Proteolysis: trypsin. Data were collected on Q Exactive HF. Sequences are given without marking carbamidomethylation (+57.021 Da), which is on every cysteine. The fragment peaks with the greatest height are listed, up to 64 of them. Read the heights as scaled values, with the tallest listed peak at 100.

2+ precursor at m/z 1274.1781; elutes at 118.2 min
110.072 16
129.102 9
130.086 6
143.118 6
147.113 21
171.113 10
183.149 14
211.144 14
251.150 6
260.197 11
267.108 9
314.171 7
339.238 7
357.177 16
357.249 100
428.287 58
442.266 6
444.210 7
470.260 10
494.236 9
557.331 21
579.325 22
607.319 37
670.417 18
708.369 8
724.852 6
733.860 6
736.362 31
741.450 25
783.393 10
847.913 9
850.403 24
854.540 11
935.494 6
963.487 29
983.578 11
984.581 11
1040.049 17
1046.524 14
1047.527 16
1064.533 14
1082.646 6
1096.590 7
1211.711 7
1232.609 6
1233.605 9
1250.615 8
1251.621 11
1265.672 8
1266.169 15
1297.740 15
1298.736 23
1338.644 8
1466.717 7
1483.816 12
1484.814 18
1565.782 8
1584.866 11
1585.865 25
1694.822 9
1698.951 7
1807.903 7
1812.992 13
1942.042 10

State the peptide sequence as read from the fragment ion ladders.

Precursor (2+) at m/z 1274.1781: neutral mass 2546.342 Da.

Beginning at water plus a proton (19.018), read the y ions from the C-terminus:
y1 147.113: +128.095 = K
y2 260.197: +113.084 = L/I
y3 357.249: +97.052 = P
y4 428.287: +71.038 = A
y5 557.331: +129.044 = E
y6 670.417: +113.086 = L/I
y7 741.450: +71.033 = A
y8 854.540: +113.090 = L/I
y9 983.578: +129.038 = E
y10 1082.646: +99.068 = V
y12 1297.740: +215.094 = possibly N + T, or Q + S
y13 1483.816: +186.076 = W
y14 1584.866: +101.050 = T
From the final y ion to the whole peptide (MH+): 962.48 = an unassigned stretch

From the N-terminus, the b series, with one proton (1.007) as its origin:
b2 171.113: +170.106 = possibly A + V, or G + L/I
b? 357.177: +186.064 = possibly W, or A + D, or E + G
b? 470.260: +113.083 = L/I
b? 607.319: +137.059 = H
b? 736.362: +129.043 = E
b? 850.403: +114.041 = N
b? 963.487: +113.084 = L/I
b? 1064.533: +101.046 = T
b? 1250.615: +186.082 = W

Sequence with mass gaps: (170.106 Da)(186.064 Da)LHENLTW(215.094 Da)VELALEAPLK. L is written for L/I.

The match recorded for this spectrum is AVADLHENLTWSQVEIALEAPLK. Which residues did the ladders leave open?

AV weighs 170.106, for the gap of 170.106.
AD weighs 186.064, for the gap of 186.064.
SQ weighs 215.091, for the gap of 215.094.
Calculated mass 2546.338 Da; observed 2546.342 Da.

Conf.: firm, 99%
Explained peaks: 147.11 = y1 | 260.20 = y2 | 357.25 = y3 | 428.29 = y4 | 557.33 = y5 | 670.42 = y6 | 741.45 = y7 | 854.54 = y8 | 983.58 = y9 | 1082.65 = y10 | 1297.74 = y12 | 1483.82 = y13 | 1584.87 = y14 | 171.11 = b2 | 357.18 = b4 | 470.26 = b5 | 607.32 = b6 | 736.36 = b7 | 850.40 = b8 | 963.49 = b9 | 1064.53 = b10 | 1250.62 = b11 | 129.10 = y1-H2O | 130.09 = y1-NH3 | 339.24 = y3-H2O | 1046.52 = b10-H2O | 1232.61 = b11-H2O | 143.12 = a2 | 442.27 = a5 | 579.33 = a6 | 708.37 = a7 | 935.49 = a9 | 1265.67 = precursor-NH3²⁺ | 183.15 = internal PL-CO | 211.14 = internal PL | 251.15 = internal LH | 267.11 = internal HE | 314.17 = internal EIA | 444.21 = internal SQVE | 494.24 = internal LHEN | 110.07 = Imm-H | 984.58 = y9 isotope | 1047.53 = b10-H2O isotope | 1233.61 = b11-H2O isotope | 1251.62 = b11 isotope | 1266.17 = precursor-NH3²⁺ isotope | 1298.74 = y12 isotope | 1484.81 = y13 isotope